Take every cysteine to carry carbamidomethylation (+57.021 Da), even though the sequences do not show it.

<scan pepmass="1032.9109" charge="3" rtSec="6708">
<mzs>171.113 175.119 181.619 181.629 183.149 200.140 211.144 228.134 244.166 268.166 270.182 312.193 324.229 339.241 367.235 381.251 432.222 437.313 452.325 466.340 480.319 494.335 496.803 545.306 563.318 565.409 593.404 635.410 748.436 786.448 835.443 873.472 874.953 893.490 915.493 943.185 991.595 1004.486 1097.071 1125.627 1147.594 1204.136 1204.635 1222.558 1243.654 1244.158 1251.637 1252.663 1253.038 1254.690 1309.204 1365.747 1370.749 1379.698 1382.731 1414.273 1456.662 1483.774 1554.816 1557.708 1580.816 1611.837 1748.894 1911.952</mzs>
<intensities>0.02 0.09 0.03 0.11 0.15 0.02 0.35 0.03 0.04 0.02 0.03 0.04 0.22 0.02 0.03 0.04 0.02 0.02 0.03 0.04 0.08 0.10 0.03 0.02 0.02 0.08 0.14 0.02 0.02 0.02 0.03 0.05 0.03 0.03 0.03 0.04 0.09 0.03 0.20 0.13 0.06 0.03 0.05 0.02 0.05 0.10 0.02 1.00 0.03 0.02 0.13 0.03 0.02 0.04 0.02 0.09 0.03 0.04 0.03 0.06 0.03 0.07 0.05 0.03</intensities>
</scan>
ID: LGVPLLPLTPAIYHGATEQPIEQLLQER (0.99)
Elemental formula: C142H230N36O41 | Monoisotopic mass: 3095.7019 Da | Intensity explained: 79% | Backbone bonds with an ion: 20 of 27 | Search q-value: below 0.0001 | Order taken from the database: L1-G2, P10-I12, E18-Q19, P20-I21, Q23-L24, Q26-E27
Ion assignments:
- b2, 171.113
- y1, 175.119
- internal PL-CO, 183.149
- internal PL, 211.144
- b3, 270.182
- internal PLT, 312.193
- internal PLL, 324.229
- a4, 339.241
- b4, 367.235
- y3, 432.222
- internal LLPL, 437.313
- a5, 452.325
- b5, 480.319
- y4, 545.306
- y9++, 563.318
- a6, 565.409
- b6, 593.404
- internal PLLPLT, 635.410
- y6, 786.448
- y15++, 874.953
- y7, 915.493
- y25+++, 943.185
- y19++, 1097.071
- y9, 1125.627
- y20++, 1147.594
- y21++, 1204.136
- y21++ M+1, 1204.635
- y22-H2O++, 1243.654
- y22-NH3++, 1244.158
- y22++, 1252.663
- y23++, 1309.204
- y24++, 1365.747
- y11, 1382.731
- y25++, 1414.273
- y12, 1483.774
- y13, 1554.816
- y14, 1611.837
- y15, 1748.894
- y16, 1911.952

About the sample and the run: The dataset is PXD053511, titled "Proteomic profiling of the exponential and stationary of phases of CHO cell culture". Organism: Cricetulus griseus. Cells treated briefly with cycloheximide, pelleted, RIPA lysis with sonication, semi-automated SP3 tryptic digestion; nano-LC C18 (50 cm PepMap) 140 min gradient, Orbitrap Eclipse positive-mode DDA with HCD, Orbitrap MS2. The sample: strain: CHO-K1GS (non-antibody producing); material: cell pellet; medium: CD FortiCHO with 4 mM L-glutamine; treatment: cycloheximide before harvest; dose: 100 µg/ml for 5 min; time: 96 h (exponential phase). The proteins underwent trypsin digestion. Fragmentation was carried out by HCD, with Orbitrap Eclipse as the instrument.